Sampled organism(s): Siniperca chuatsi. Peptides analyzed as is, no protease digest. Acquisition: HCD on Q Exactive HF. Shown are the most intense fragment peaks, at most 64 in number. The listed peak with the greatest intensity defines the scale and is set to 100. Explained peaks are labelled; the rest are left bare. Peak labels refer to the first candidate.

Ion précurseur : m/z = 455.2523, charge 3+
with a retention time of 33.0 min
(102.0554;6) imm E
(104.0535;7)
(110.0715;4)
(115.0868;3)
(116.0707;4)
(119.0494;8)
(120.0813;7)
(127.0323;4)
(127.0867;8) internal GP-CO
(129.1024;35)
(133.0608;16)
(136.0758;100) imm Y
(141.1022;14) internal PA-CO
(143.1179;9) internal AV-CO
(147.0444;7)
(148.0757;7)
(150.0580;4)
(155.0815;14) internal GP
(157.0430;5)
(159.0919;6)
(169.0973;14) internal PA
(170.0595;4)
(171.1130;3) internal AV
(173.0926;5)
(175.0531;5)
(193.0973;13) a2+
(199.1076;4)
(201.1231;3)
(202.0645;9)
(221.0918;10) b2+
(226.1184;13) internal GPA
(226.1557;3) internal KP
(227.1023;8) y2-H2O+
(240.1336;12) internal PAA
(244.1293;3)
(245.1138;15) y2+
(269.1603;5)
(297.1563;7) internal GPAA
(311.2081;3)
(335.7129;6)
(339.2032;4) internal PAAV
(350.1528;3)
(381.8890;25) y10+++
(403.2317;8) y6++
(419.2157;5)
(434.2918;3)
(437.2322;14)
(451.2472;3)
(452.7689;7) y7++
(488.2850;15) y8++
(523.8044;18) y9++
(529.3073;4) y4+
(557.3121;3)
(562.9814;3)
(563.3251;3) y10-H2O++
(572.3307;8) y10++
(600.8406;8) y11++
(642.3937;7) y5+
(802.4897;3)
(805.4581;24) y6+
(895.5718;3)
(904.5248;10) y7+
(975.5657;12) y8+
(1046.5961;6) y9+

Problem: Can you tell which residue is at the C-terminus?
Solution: Glutamate, written E.

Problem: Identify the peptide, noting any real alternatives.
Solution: YGPAAVYLRKPE
Confidence: 99%
Runners-up: none in contention